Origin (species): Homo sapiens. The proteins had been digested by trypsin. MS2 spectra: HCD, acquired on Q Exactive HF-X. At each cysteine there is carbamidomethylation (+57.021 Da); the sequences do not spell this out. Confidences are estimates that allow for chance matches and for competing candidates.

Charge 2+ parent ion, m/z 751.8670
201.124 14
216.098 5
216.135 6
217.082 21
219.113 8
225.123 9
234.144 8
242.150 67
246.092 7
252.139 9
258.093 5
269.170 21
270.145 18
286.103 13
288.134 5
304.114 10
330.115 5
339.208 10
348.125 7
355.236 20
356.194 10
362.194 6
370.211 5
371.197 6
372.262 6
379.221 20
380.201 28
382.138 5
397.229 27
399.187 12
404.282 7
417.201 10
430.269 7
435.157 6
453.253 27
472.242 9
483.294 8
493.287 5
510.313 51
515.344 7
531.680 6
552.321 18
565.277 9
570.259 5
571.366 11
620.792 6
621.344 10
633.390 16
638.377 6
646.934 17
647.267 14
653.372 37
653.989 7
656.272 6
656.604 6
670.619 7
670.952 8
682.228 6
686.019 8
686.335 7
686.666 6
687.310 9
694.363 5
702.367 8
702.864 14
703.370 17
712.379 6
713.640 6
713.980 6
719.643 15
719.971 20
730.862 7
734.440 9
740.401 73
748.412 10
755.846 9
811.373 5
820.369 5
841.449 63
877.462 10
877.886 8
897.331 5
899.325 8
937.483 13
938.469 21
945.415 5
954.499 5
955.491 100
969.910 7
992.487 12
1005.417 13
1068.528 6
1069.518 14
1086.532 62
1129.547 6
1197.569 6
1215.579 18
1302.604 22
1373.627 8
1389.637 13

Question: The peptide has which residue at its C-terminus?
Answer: Arginine, R.

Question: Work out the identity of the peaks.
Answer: 201.124 -> b2; 216.098 -> internal NT; 217.082 -> internal SE; 246.092 -> internal MN; 270.145 -> b3-H2O; 286.103 -> internal SSE-H2O; 304.114 -> internal SSE; 330.115 -> internal SEM-H2O; 339.208 -> y3; 348.125 -> internal SEM; 362.194 -> y7-NH3(2+); 399.187 -> b4-H2O; 417.201 -> b4; 435.157 -> internal SSEM; 453.253 -> y4; 552.321 -> y5; 653.372 -> y6; 740.401 -> y7; 841.449 -> y8; 937.483 -> y9-H2O; 938.469 -> y9-NH3; 955.491 -> y9; 1068.528 -> y10-H2O; 1086.532 -> y10; 1197.569 -> y11-H2O; 1215.579 -> y11; 1302.604 -> y12; 1389.637 -> y13

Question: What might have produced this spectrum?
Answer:
* LSSEMNTSTVNSAR[Label:13C(6)] (confidence 99%)

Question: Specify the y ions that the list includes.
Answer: y3, y4, y5, y6, y7, y8, y9, y10, y11, y12 and y13.

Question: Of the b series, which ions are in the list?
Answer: b2 and b4.